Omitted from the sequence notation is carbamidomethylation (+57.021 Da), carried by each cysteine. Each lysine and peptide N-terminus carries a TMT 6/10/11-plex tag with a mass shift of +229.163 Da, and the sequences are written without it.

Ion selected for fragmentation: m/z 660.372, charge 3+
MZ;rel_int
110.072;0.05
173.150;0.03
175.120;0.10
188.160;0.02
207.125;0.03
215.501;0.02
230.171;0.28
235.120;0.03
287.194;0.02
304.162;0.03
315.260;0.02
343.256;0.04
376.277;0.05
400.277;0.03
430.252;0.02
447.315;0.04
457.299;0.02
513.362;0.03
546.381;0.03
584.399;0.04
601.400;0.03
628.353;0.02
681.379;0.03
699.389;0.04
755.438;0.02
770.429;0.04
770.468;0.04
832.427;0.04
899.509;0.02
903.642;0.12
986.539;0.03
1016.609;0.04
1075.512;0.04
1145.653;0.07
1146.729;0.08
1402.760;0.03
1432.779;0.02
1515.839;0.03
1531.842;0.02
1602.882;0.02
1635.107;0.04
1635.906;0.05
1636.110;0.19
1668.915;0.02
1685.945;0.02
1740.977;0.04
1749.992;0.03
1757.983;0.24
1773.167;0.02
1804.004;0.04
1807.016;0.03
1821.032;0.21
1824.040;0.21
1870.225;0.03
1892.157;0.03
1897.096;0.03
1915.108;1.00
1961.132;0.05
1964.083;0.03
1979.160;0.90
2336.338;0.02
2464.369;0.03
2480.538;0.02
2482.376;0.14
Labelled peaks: 175.120 -> y1; 230.171 -> intact tag; 287.194 -> b1; 400.277 -> b2; 513.362 -> b3; 584.399 -> b4; 770.468 -> b6; 899.509 -> b7; 986.539 -> b8; 1016.609 -> y8-64; 1145.653 -> y9-64; 1402.760 -> y12-64; 1515.839 -> y13-64
Suggested sequence: GILAADESVGSM[+15.9949]AKR (90%)
Mods: oxidation on M12
Cleavages seen: 8 of 14
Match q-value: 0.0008
Source protein: Fructose-bisphosphate aldolase C (ALDOC, P09972)
Measured neutral mass: 1978.094 Da
Residues the ladder does not order: A5-D6, V9-K14

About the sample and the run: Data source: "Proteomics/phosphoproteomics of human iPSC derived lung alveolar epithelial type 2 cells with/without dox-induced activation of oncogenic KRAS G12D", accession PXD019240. Material from Homo sapiens was analysed. Recorded for this sample: strain: iPSC line with NKX2-1 GFP and SFTPC tdTomato reporters; material: iPSC-derived alveolar epithelial type 2 cells; genotype: doxycycline-inducible KRAS G12D in AAVS1; extract: whole proteome; tmt mix: doxycycline vs vehicle. Enzyme: trypsin. Spectra were acquired on Q Exactive HF-X. The software merged each recognised isotope cluster into one peak at charge 1.